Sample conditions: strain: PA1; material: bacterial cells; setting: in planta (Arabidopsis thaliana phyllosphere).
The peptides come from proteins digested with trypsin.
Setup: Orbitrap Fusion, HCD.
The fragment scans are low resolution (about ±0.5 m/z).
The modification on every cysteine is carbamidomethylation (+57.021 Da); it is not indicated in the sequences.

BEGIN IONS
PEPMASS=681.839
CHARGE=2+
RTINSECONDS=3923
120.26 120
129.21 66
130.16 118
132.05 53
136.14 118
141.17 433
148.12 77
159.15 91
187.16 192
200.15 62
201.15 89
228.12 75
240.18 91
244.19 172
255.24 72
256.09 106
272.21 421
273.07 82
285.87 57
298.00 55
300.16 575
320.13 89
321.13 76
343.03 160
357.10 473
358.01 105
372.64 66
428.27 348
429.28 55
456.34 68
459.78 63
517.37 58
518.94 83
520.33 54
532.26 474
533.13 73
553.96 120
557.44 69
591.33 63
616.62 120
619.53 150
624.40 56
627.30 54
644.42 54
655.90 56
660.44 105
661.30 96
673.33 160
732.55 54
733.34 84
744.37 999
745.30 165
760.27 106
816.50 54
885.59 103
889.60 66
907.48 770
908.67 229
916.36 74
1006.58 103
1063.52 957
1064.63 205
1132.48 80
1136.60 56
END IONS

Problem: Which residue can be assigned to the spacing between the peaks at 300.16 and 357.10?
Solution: The step is 56.94; glycine (G) has residue mass 57.02 and matches it.

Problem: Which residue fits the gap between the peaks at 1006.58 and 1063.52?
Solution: The gap comes to 56.94. The residue that fits is glycine (G), residue mass 57.02.

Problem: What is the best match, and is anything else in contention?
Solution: LWGVYPDERVE 99%

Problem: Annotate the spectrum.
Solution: {"y1-H2O": 130.16, "immonium Y": 136.14, "y1": 148.12, "immonium W": 159.15, "a2": 272.21, "b2": 300.16, "b3": 357.10, "b3 13C": 358.01, "y6^2": 372.64, "a4": 428.27, "b4": 456.34, "y4": 532.26, "y4 13C": 533.13, "a5": 591.33, "y6": 744.37, "y6 13C": 745.30, "y7": 907.48, "y7 13C": 908.67, "y8": 1006.58, "y9": 1063.52, "y9 13C": 1064.63}

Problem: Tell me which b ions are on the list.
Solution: b2, b3 and b4.

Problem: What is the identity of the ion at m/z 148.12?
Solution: The m/z 148.12 peak is y1, meaning the last residue (E), charge 1+.

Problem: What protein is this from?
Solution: SH3b domain-containing protein (KEC54_02025, A0A1P8QL16), residues 187 to 197 (not unique: other genes encoding it, 1).